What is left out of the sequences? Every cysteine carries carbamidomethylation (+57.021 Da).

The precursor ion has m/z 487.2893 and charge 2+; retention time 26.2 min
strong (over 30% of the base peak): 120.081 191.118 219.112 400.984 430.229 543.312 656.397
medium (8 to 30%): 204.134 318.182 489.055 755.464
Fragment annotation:
204.134: y2
430.229: y4
543.312: y5
656.397: y6
755.464: y7
219.112: b2
318.182: b3
191.118: a2
120.081: imm(F)
ID: AFVLIPEGK [0.99]
Modified residues: none
Formula: C47H76N10O12
Calculated mass: 972.5644 Da
Explained intensity: 86%
Backbone bonds with an ion: 5 of 8
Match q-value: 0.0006
Residues the ladder does not order: A1-F2, P6-E7, G8-K9

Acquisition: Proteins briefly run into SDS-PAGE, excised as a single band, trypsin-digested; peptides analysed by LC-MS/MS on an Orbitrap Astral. The sample: material: biological traces on historical clothing; extract: SDS-PAGE single band, trypsin digest. The proteins had been digested by trypsin. Tandem mass spectra were obtained on Orbitrap Astral.